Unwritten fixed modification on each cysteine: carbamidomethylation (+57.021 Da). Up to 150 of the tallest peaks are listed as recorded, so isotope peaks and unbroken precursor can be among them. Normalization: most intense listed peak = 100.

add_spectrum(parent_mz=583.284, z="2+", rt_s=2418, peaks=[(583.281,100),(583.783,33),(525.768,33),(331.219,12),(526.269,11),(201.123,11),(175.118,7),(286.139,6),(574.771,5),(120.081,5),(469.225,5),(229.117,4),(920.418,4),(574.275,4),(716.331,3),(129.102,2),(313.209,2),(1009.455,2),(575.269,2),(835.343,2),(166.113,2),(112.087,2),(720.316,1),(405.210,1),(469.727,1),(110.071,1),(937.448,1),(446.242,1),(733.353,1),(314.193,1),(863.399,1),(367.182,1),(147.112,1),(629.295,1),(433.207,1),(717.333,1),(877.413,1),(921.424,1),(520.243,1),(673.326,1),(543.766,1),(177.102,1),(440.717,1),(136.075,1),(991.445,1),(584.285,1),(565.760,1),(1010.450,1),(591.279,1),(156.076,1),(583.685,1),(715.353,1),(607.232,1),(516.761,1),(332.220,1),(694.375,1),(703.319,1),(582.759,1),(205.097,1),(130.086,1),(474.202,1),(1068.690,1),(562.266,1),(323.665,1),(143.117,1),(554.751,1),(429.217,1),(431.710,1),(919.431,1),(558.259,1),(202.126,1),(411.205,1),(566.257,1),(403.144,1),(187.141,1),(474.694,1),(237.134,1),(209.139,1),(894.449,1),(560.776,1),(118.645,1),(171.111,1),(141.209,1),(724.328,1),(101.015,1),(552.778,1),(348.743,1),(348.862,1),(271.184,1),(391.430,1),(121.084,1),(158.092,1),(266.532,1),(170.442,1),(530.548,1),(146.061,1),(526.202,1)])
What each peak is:
* 175.12 = y1 +R
* 331.22 = y2 +R
* 446.24 = y3 +D
* 323.67 = y5++ +AE
* 733.35 = y6 +S
* 367.18 = y6++
* 440.72 = y7++ +F
* 937.45 = y8 +G
* 469.23 = y8++
* 525.77 = y9++ +L
* 229.12 = b2 +DL
* 286.14 = b3 +G
* 433.21 = b4 +F
* 520.24 = b5 +S
* 591.28 = b6 +A
* 720.32 = b7 +E
* 835.34 = b8 +D
* 991.45 = b9 +R
* 158.09 = y1-NH3
* 313.21 = y2-H2O
* 314.19 = y2-NH3
* 429.22 = y3-NH3
* 558.26 = y4-NH3
* 629.30 = y5-NH3
* 716.33 = y6-NH3
* 863.40 = y7-NH3
* 431.71 = y7-H2O++
* 919.43 = y8-H2O
* 920.42 = y8-NH3
* 516.76 = y9-H2O++
* 201.12 = a2
* 405.21 = a4
* 574.28 = prec-H2O++
* 574.77 = prec-NH3++
* 583.28 = prec++
* 143.12 = internal LG-CO
* 171.11 = internal LG
* 177.10 = internal GF-CO
* 205.10 = internal GF
* 403.14 = internal SAED
* 112.09 = immonium R-NH3
* 120.08 = immonium F
* 121.08 = immonium F 13C
* 202.13 = a2 13C
* 332.22 = y2 13C
* 469.73 = y8++ 13C
* 526.27 = y9++ 13C
* 575.27 = prec-NH3++ 13C
* 583.78 = prec++ 13C
* 584.29 = prec++ 13C2
* 717.33 = y6-NH3 13C
* 921.42 = y8-NH3 13C
Rank 1: DLGFSAEDRR - firm
Mods: none
Formula: C48H76N16O18
Monoisotopic mass: 1164.5523 Da
Intensity explained: 90%
Bond coverage: 9 of 9

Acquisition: Biological source: Marchantia polymorpha. The study compares Marchantia polymorpha knock-down mutants of the FERONIA homolog (Mpfer-1) and the MARIS homolog (Mpmri-1) with wild-type Tak-1 and Tak-2 by transcriptomics and proteomics. It asks how these cell wall integrity components regulate defense and abscisic acid responses. Thalli with rhizoids ground, urea/DTT extraction, chloroform-methanol precipitation, trypsin digest; pooled library SCX StageTip fractionation; EASY-nLC 1200 C18 nanoLC, Q Exactive Plus, data-dependent Top15 HCD. The peptides result from digestion with trypsin. Setup: Q Exactive Plus, HCD.